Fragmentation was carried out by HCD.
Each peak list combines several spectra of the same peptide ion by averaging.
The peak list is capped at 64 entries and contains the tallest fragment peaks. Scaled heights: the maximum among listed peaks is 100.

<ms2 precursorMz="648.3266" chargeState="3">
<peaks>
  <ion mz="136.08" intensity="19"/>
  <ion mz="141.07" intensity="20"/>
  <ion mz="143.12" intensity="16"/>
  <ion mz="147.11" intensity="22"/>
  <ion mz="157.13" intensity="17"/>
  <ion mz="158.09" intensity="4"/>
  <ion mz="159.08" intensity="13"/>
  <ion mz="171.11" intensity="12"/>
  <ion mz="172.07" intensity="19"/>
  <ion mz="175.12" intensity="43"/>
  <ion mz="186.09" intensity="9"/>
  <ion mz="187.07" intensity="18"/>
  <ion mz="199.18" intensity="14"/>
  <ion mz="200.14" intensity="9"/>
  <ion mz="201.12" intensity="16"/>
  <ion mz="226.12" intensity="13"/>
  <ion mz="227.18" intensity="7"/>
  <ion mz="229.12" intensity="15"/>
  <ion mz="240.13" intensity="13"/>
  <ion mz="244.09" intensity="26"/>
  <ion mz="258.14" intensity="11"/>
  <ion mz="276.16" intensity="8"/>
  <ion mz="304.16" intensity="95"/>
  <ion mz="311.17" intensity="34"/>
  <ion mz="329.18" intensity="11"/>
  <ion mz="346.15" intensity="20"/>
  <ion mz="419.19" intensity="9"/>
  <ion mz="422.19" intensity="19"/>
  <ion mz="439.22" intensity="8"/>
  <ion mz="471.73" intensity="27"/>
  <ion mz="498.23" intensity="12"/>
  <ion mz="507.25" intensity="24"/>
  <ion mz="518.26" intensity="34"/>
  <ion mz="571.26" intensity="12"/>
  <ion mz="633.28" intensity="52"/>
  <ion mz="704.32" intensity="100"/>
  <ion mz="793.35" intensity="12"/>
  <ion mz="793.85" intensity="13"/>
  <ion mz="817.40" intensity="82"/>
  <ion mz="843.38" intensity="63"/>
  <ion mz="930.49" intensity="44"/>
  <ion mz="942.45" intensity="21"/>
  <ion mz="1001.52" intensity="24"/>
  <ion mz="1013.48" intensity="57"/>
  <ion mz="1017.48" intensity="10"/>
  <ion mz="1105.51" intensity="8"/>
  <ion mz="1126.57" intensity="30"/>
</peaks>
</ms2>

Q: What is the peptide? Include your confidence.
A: KGC(cam)PQSGQVAIIADVDER (confidence 99%)

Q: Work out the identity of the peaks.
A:
ion	m/z
int. VA-CO	143.12
y1-NH3	158.09
int. AD-CO	159.08
int. VA	171.11
y1	175.12
int. GQ	186.09
int. AD	187.07
int. II-CO	199.18
int. PQ	226.12
int. II	227.18
y2	304.16
b3	346.15
y3	419.19
b8++	422.19
b9++	471.73
int. PQSGQ	498.23
b10++	507.25
y4	518.26
b5	571.26
y5	633.28
y6	704.32
y7	817.40
b8	843.38
y8	930.49
b9	942.45
y9	1001.52
b10	1013.48
b11	1126.57